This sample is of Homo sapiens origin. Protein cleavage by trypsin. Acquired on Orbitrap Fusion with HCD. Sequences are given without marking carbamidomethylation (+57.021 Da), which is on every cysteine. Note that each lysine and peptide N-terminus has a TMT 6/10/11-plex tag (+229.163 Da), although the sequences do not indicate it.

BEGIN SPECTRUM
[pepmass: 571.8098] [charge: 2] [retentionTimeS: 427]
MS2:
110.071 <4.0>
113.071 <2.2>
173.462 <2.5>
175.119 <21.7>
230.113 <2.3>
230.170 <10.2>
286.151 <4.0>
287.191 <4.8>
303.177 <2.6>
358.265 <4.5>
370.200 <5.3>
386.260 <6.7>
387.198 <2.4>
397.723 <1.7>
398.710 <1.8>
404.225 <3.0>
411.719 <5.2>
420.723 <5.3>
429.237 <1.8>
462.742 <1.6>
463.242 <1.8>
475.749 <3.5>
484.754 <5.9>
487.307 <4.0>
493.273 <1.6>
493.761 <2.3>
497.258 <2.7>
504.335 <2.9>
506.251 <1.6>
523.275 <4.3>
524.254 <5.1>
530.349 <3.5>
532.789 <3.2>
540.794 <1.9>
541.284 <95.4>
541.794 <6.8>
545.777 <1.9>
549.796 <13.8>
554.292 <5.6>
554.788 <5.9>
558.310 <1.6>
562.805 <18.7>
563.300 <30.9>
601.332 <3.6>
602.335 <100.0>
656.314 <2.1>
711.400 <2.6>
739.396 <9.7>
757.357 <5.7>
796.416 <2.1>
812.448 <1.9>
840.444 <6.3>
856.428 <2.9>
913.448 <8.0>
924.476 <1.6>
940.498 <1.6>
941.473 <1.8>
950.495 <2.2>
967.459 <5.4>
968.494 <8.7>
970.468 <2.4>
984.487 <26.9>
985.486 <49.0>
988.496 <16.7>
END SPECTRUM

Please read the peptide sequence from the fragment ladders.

Given a precursor m/z of 571.8098 and a charge of 2+, the neutral mass equals 1141.605 Da.

y ladder, starting at 19.018 for water plus a proton, read from the C-terminus:
y1 175.119: +156.101 = R
y2 303.177: +128.058 = Q
y3 404.225: +101.048 = T
y4 541.284: +137.059 = H
y5 656.314: +115.030 = D
y6 757.357: +101.043 = T
y7 856.428: +99.071 = V
MH+ - last y ion: 286.18 = G with the terminal +229.16

b series (read from the N-terminus; start 1.007, a proton):
b1 287.191: +286.184 = G with the terminal +229.16
b2 386.260: +99.069 = V
b3 487.307: +101.047 = T
b4 602.335: +115.028 = D
b5 739.396: +137.061 = H
b6 840.444: +101.048 = T
b7 968.494: +128.050 = Q
Taking water and the last b ion from MH+ leaves 156.11 = R

matched_peptide = GVTDHTQR; calculated_mass = 1141.604 Da.

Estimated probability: 0.99
What each peak is:
ion	m/z
b4	602.335
y4	541.284
prec-NH3^2	563.300
y1	175.119
prec-H2O^2	562.805
tag ion	230.170
b5	739.396
b7	968.494
b2	386.260
b6	840.444
b7^2	484.754
y6	757.357
b6^2	420.723
b5^2	370.200
b6-H2O^2	411.719
y4-NH3	524.254
b1	287.191
a2	358.265
y4-H2O	523.275
y2-NH3	286.151
imm. H	110.071
b3	487.307
b7-H2O^2	475.749
y3	404.225
y7	856.428
a5	711.400
y2	303.177
y3-NH3	387.198
int(TQ)	230.113
b7-H2O	950.495
y5	656.314
a6	812.448